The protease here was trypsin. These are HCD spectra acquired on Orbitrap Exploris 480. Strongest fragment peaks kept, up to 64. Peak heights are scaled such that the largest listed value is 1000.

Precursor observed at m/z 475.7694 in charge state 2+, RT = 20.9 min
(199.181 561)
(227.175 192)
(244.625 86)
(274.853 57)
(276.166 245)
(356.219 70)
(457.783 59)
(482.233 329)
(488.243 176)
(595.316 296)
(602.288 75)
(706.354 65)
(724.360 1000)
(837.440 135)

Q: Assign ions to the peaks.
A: 724.360 [y6] | 199.181 [a2] | 482.233 [y4] | 595.316 [y5] | 227.175 [b2] | 837.440 [y7] | 356.219 [b3] | 706.354 [y6-H2O]

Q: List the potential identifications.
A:
  LIEIGSYR (prob. 99%)

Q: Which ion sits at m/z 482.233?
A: m/z: 482.233 | Ion: y4 | Description: the last 4 residues (GSYR), charge 1+

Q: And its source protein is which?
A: Small ribosomal subunit protein uS13 (rpsM, A0A4P9C8H4), residues 81 to 88.